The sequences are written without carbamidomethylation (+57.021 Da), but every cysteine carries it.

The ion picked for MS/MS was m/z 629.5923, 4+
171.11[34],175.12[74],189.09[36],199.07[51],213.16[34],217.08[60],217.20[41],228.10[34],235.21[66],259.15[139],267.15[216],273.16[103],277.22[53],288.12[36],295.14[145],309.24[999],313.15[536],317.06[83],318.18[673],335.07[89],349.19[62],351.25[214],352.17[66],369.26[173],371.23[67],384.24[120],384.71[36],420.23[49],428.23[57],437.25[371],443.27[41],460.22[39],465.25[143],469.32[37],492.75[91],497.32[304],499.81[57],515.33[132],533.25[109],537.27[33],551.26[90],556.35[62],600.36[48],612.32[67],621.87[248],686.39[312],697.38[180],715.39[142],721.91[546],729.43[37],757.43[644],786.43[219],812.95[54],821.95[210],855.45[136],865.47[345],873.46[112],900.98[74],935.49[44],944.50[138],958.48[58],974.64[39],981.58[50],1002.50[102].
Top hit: RQVLMSASEAAEMILRVDNIIR
Chance of being right: 99%
Formula: C106H187N33O33S2 | Calculated mass: 2514.3410 Da | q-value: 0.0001 | Protein: T-complex protein 1 subunit beta (CCT2, Q9W392) | Protein's organism: Drosophila melanogaster
Fragment assignments: {"757.43": "y13 2+", "721.91": "y12 2+", "865.47": "y15 2+", "686.39": "y11 2+", "497.32": "b4", "621.87": "y10 2+", "786.43": "b7", "821.95": "y14 2+", "697.38": "b6-H2O", "715.39": "b6", "944.50": "y17 2+", "855.45": "b8-H2O", "515.33": "y4", "384.24": "b3", "873.46": "b8", "1002.50": "b9", "492.75": "b9-H2O 2+", "175.12": "y1", "900.98": "y16 2+", "556.35": "y9 2+", "349.19": "b6-H2O 2+", "217.08": "int. SE", "428.23": "b8-H2O 2+", "499.81": "y8 2+", "812.95": "y14-H2O 2+", "199.07": "int. SE-H2O", "981.58": "y8-NH3", "935.49": "y17-H2O 2+", "443.27": "y7 2+", "469.32": "a4", "729.43": "y6", "384.71": "b7-H2O 2+", "189.09": "int. SE-CO", "288.12": "int. ASE", "213.16": "int. VL", "537.27": "b10 2+"}

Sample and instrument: Taxon: Drosophila melanogaster. The sample: material: ovary; genotype: transgenic Zucchini-TurboID; treatment: bait: Zucchini-TurboID; extract: streptavidin-enriched biotinylated peptides. Protease for the digest: trypsin. Instrument: Orbitrap Eclipse (fragmentation by HCD).